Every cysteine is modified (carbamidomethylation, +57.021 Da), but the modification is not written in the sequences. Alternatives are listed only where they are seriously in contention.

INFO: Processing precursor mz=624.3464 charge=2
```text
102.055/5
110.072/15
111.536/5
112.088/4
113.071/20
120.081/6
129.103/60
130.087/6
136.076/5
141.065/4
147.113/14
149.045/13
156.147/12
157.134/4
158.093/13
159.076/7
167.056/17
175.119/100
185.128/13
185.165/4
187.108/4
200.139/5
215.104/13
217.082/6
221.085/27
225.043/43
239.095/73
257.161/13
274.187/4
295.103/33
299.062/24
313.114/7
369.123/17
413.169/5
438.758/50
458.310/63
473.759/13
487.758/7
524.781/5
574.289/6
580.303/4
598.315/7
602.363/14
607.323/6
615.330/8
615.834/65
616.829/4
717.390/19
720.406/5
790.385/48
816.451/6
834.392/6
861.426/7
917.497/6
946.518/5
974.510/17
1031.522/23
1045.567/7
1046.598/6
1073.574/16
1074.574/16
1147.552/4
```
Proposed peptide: AKGDRFDAIVR
Confidence in the match: very high
Also possible: none
Modifications: none | Elemental formula: C54H90N18O16 | Precursor mass error: +0.0 ppm | Share of listed intensity explained: 47% | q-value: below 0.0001 | Protein: Aminoglycoside phosphotransferase domain-containing protein (FRAAL2891, Q0RLR9) | Neutral mass: 1246.678 Da | Order not shown by the fragments: A1-K2, F6-D7
Marked peaks:
```text
102.055/5 = unknown
110.072/15 = unknown
111.536/5 = unknown
112.088/4 = immonium R-NH3
113.071/20 = unknown
120.081/6 = immonium F
129.103/60 = unknown
130.087/6 = unknown
136.076/5 = unknown
141.065/4 = unknown
147.113/14 = unknown
149.045/13 = unknown
156.147/12 = unknown
157.134/4 = internal AI-CO
158.093/13 = y1-NH3
159.076/7 = unknown
167.056/17 = unknown
175.119/100 = y1
185.128/13 = internal AI
185.165/4 = unknown
187.108/4 = unknown
200.139/5 = b2
215.104/13 = unknown
217.082/6 = unknown
221.085/27 = unknown
225.043/43 = unknown
239.095/73 = unknown
257.161/13 = b3
274.187/4 = y2
295.103/33 = unknown
299.062/24 = unknown
313.114/7 = unknown
369.123/17 = unknown
413.169/5 = unknown
438.758/50 = y7 2+
458.310/63 = y4
473.759/13 = unknown
487.758/7 = b9 2+
524.781/5 = y9 2+
574.289/6 = unknown
580.303/4 = unknown
598.315/7 = unknown
602.363/14 = unknown
607.323/6 = unknown
615.330/8 = unknown
615.834/65 = p-NH3 2+
616.829/4 = unknown
717.390/19 = unknown
720.406/5 = y6
790.385/48 = b7
816.451/6 = unknown
834.392/6 = unknown
861.426/7 = b8
917.497/6 = unknown
946.518/5 = a9
974.510/17 = b9
1031.522/23 = y9-NH3
1045.567/7 = unknown
1046.598/6 = unknown
1073.574/16 = b10
1074.574/16 = b10 isotope
1147.552/4 = unknown
```

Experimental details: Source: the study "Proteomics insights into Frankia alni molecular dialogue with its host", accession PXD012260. Source species: Frankia alni ACN14a. The sample: strain: ACN14a. The peptides result from digestion with trypsin. The instrument was Q Exactive.